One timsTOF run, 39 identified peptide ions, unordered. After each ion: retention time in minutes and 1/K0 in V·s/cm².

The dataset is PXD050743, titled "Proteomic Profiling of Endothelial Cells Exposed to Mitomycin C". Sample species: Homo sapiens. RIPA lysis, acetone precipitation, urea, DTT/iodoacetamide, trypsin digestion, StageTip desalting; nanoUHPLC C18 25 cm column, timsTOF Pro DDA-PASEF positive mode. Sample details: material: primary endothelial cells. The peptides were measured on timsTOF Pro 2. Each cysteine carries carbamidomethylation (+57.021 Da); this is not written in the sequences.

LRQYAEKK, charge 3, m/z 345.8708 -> 1/K0 0.662, RT 5.0 min
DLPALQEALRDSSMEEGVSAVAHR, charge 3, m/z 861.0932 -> 1/K0 1.064, RT 48.9 min
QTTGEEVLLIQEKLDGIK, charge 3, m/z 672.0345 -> 1/K0 0.940, RT 47.4 min
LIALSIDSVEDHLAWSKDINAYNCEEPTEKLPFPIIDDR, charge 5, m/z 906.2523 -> 1/K0 1.056, RT 59.9 min
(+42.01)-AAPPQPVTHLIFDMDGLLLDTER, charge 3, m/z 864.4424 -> 1/K0 1.019, RT 63.9 min
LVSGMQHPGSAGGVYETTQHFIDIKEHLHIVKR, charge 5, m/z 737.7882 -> 1/K0 0.931, RT 37.3 min
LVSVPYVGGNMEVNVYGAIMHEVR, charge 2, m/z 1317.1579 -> 1/K0 1.378, RT 58.7 min
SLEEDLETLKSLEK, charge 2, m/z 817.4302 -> 1/K0 1.072, RT 45.4 min
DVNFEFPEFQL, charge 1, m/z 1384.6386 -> 1/K0 1.542, RT 62.4 min
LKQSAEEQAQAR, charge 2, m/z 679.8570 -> 1/K0 0.943, RT 6.1 min
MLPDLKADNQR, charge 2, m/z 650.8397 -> 1/K0 0.971, RT 17.1 min
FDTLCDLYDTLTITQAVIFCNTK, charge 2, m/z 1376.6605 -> 1/K0 1.343, RT 64.0 min
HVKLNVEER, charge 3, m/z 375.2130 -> 1/K0 0.723, RT 8.7 min
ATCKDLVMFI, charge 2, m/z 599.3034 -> 1/K0 0.894, RT 50.3 min
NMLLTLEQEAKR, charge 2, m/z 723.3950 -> 1/K0 1.030, RT 35.5 min
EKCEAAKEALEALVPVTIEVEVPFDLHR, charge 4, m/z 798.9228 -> 1/K0 1.030, RT 60.0 min
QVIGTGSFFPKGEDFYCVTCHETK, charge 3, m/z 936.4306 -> 1/K0 1.049, RT 42.4 min
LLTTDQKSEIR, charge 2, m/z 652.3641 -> 1/K0 0.971, RT 12.1 min
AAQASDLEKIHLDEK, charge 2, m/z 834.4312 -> 1/K0 1.083, RT 19.7 min
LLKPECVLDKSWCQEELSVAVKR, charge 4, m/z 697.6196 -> 1/K0 0.940, RT 40.9 min
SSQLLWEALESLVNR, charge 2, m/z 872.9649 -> 1/K0 1.073, RT 63.0 min
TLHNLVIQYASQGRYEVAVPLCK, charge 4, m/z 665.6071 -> 1/K0 0.904, RT 45.0 min
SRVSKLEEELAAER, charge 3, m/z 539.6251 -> 1/K0 0.842, RT 20.7 min
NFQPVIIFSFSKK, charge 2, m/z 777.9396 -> 1/K0 1.087, RT 51.9 min
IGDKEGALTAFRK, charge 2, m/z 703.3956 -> 1/K0 0.982, RT 15.9 min
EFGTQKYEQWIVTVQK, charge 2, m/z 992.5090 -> 1/K0 1.185, RT 39.7 min
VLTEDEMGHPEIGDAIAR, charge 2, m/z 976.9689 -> 1/K0 1.153, RT 30.0 min
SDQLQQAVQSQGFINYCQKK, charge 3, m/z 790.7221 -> 1/K0 1.004, RT 30.7 min
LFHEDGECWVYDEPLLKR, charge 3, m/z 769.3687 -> 1/K0 0.987, RT 41.7 min
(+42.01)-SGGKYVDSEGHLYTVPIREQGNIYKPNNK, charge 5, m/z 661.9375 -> 1/K0 0.929, RT 27.5 min
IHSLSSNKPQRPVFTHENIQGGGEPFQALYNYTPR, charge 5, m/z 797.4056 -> 1/K0 1.038, RT 37.6 min
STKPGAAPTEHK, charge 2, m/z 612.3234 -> 1/K0 0.885, RT 5.3 min
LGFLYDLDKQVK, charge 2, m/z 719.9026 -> 1/K0 1.037, RT 41.3 min
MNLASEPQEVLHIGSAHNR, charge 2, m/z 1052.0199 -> 1/K0 1.164, RT 33.2 min
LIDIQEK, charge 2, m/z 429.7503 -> 1/K0 0.761, RT 15.7 min
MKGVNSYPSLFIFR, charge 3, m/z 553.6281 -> 1/K0 0.747, RT 51.2 min
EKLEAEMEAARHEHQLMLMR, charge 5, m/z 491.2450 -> 1/K0 0.798, RT 28.5 min
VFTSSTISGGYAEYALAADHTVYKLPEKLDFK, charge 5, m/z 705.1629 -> 1/K0 0.951, RT 52.3 min
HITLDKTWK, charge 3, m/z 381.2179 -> 1/K0 0.723, RT 14.6 min